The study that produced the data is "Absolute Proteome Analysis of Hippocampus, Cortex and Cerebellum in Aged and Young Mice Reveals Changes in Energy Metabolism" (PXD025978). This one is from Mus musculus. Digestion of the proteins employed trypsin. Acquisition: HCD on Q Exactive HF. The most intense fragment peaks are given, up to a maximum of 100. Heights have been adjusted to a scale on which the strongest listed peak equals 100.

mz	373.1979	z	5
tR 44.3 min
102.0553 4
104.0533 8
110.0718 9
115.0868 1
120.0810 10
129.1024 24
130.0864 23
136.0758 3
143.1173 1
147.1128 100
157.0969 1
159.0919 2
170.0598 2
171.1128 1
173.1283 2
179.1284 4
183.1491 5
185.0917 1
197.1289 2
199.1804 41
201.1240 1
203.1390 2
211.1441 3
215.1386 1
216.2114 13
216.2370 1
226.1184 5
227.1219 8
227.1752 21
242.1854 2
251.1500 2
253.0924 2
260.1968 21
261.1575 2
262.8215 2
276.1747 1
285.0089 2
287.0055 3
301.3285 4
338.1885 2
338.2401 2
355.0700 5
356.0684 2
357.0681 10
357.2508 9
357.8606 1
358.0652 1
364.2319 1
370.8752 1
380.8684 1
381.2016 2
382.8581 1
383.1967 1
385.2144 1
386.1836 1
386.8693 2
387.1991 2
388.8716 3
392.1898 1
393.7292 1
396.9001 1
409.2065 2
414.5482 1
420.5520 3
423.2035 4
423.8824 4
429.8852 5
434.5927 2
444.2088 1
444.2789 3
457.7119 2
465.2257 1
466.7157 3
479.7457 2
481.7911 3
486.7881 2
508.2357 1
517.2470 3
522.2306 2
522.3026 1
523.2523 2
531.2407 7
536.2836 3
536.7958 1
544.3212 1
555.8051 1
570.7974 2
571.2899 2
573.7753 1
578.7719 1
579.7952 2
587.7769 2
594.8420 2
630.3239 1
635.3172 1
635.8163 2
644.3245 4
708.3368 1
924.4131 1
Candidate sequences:
1. ILHDADRIHSEMSPLK (99%)
Modified residues: none; Molecular formula: C80H132N24O25S; Intensity explained: 65%; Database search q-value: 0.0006; From protein: Phosphatidylinositol 4-kinase alpha (Pi4ka, E9Q3L2); Order taken from the database: D4-H9
Fragment matches: 102.0553 is immonium E, 104.0533 is immonium M, 110.0718 is immonium H, 129.1024 is y1-H2O, 130.0864 is y1-NH3, 147.1128 is y1, 157.0969 is int SP-CO, 179.1284 is y3^2, 183.1491 is int PL-CO, 185.0917 is int SP, 199.1804 is a2, 211.1441 is int PL, 227.1752 is b2, 242.1854 is y2-H2O, 251.1500 is int LH, 253.0924 is int HD, 260.1968 is y2, 357.2508 is y3, 357.8606 is b9^3, 364.2319 is b3, 386.8693 is b10^3, 387.1991 is y7-H2O^2, 429.8852 is b11^3, 444.2789 is y4, 536.2836 is b9^2, 570.7974 is b10-H2O^2, 571.2899 is b10-NH3^2, 579.7952 is b10^2, 635.3172 is b11-H2O^2, 635.8163 is b11-NH3^2, 644.3245 is b11^2